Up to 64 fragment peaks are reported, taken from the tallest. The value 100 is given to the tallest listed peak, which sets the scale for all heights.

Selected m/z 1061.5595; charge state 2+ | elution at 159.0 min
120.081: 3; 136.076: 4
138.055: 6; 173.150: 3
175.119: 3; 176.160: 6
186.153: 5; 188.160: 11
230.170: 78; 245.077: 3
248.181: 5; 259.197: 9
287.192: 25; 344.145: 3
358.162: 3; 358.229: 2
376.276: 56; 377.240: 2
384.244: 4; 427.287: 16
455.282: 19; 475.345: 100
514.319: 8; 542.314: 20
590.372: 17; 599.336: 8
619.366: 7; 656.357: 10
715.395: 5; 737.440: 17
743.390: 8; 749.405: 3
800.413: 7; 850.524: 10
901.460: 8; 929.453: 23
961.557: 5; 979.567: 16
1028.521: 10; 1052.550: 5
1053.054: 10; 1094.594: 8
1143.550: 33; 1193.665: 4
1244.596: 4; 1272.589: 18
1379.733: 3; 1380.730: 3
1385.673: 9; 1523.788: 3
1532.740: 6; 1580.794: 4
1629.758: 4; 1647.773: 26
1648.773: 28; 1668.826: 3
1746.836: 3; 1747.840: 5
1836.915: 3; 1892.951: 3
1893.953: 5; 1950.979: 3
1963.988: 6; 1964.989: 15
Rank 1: [+229.1629]-GPASGGSGEVDELFDVK[+229.1629] (0.99)
PTMs: a TMT 6/10/11-plex tag on the N-terminus and a TMT 6/10/11-plex tag on K17
Chemical formula: C87[13C]8H150N20[15N]2O32
Mass error: +2.3 ppm
Intensity explained: 88%
Backbone bonds with an ion: 16 of 16
Source protein: Coatomer subunit epsilon (COPE, O14579)
Peptide ends: one end was not made by the enzyme
Stretches of unproven order: none
Matched peaks: 475.345 [y2+], 230.170 [intact tag], 376.276 [y1+], 1143.550 [b11+], 1648.773 [b15+ 13C], 1647.773 [b15+], 287.192 [b1+], 929.453 [b9+], 542.314 [b4+], 455.282 [b3+], 1272.589 [b12+], 590.372 [y3+], 737.440 [y4+], 427.287 [a3+], 979.567 [y6+], 850.524 [y5+], 1053.054 [prec-NH3++], 1028.521 [b10+], 656.357 [b6+], 259.197 [a1+], 1385.673 [b13+], 599.336 [b5+], 514.319 [a4+], 743.390 [b7+], 1094.594 [y7+], 901.460 [a9+], 800.413 [b8+], 1532.740 [b14+], 715.395 [a7+], 1747.840 [b16+ 13C], 961.557 [y6-H2O+], 1052.550 [prec-H2O++], 1193.665 [y8+], 1244.596 [a12+], 1580.794 [y13+], 1629.758 [b15-H2O+], 384.244 [b2+], 120.081 [imm(F)], 1746.836 [b16+], 358.162 [int(DEL)], 1380.730 [y10+ 13C], 1379.733 [y10+], 344.145 [int(EVD)], 1523.788 [y12+], 245.077 [int(DE)]

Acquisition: The sample material stems from Homo sapiens. Experimental condition: material: lung tissue; clinical group: never-smoker lung adenocarcinoma without EGFR or ALK alteration; extract: tryptic peptides, high-pH reversed-phase fraction, global proteome; fraction: 22. Digested with trypsin. MS2 spectra: HCD, acquired on Q Exactive.